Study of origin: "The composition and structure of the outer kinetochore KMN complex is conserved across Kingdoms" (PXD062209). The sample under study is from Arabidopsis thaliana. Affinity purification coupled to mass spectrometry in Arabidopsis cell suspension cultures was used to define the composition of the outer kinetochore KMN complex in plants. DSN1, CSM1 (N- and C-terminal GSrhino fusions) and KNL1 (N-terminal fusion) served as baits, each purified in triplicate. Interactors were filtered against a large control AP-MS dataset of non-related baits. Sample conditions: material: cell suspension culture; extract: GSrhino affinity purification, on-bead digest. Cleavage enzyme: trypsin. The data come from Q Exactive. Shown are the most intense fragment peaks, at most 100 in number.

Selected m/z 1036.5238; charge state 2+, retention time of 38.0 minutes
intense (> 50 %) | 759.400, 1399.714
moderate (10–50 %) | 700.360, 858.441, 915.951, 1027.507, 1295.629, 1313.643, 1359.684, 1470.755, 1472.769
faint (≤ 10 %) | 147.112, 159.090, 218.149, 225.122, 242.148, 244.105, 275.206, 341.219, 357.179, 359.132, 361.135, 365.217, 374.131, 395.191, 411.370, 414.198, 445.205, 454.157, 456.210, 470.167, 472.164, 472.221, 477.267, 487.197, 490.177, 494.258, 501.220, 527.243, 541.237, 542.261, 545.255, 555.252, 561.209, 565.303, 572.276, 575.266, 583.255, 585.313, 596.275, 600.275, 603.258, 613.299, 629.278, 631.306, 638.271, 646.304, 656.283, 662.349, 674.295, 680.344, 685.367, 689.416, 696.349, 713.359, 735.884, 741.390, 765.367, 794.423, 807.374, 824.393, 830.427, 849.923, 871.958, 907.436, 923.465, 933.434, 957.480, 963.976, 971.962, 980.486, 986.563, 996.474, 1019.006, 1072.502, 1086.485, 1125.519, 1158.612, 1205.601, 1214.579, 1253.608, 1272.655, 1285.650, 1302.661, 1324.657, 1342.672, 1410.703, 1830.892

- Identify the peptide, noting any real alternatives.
  LQDGWLSNGDKVPPAEFAK 0.99

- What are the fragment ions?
  147.112 is y1, 159.090 is imm. W, 218.149 is y2, 225.122 is b2-NH3, 242.148 is b2, 244.105 is int. GW, 357.179 is b3, 359.132 is int. DGW, 365.217 is y3, 374.131 is int. SNGD, 395.191 is int. PPAE, 414.198 is b4, 445.205 is int. PAEF, 494.258 is y4, 542.261 is int. PPAEF, 572.276 is a5, 583.255 is b5-NH3, 600.275 is b5, 613.299 is int. PPAEFA, 662.349 is y6, 680.344 is y13++, 685.367 is a6, 713.359 is b6, 741.390 is y7-H2O, 759.400 is y7, 849.923 is y16-NH3++, 858.441 is y16++, 907.436 is y17-NH3++, 915.951 is y17++, 986.563 is y9, 1027.507 is prec-H2O++, 1086.485 is b10, 1158.612 is y11, 1214.579 is b11, 1272.655 is y12, 1285.650 is a12, 1295.629 is b12-H2O, 1313.643 is b12, 1359.684 is y13, 1410.703 is b13, 1472.769 is y14, 1830.892 is y17

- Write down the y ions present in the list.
  y1, y2, y3, y4, y6, y7, y9, y11, y12, y13, y14, y16 and y17.

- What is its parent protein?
  Peptidyl-prolyl cis-trans isomerase (At1g26550, A0A178WE75), residues 63 to 81.

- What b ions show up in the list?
  b2, b3, b4, b5, b6, b10, b11, b12 and b13.